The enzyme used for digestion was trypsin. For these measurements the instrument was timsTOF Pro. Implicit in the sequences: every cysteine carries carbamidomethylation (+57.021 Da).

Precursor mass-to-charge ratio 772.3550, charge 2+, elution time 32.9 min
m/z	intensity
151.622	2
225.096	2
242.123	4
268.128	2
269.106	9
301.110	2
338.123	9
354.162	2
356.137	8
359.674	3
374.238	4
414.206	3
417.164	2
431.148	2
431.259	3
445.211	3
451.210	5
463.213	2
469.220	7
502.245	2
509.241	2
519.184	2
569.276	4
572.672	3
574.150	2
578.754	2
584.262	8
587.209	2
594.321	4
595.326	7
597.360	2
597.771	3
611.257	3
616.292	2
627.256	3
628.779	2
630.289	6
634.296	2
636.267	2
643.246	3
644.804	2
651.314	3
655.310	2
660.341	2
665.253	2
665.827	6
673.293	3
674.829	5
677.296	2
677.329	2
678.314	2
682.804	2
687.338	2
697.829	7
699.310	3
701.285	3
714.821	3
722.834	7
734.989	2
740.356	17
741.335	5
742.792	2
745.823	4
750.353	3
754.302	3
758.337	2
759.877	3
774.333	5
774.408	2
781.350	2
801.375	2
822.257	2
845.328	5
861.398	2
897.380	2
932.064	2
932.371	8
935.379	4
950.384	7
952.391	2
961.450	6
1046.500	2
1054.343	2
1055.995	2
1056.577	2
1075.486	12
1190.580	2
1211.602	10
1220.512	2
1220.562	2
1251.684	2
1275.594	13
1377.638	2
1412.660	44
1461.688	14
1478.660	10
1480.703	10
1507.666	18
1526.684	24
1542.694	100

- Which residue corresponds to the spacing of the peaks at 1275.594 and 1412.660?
  Measured gap 137.066 versus residue mass 137.059: a match to histidine (H).

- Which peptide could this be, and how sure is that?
  1) MHSLNGYM(+15.99)YGNLK, 0.99

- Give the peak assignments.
  269.106  b2
338.123  b3-18
356.137  b3
374.238  y3
431.259  y4
451.210  b4-18
469.220  b4
594.321  y5
697.829  y12-18(2+)
740.356  precursor-64(2+)
932.371  b8-18
950.384  b8
961.450  y8
1075.486  y9
1211.602  y11-64
1220.512  b11-64
1275.594  y11
1412.660  y12

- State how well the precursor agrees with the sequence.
  Calculated m/z: 772.3552; error: -0.3 ppm.

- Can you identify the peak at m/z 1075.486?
  For m/z 1075.486, the assignment is y9: the last 9 residues (NGYMYGNLK), charge 1+.

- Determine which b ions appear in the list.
  b2, b3, b4 and b8.

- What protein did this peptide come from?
  ferroxidase (cp, A0A6P6J1W4, Carassius auratus), residues 633 to 645 (shared; other genes: 20).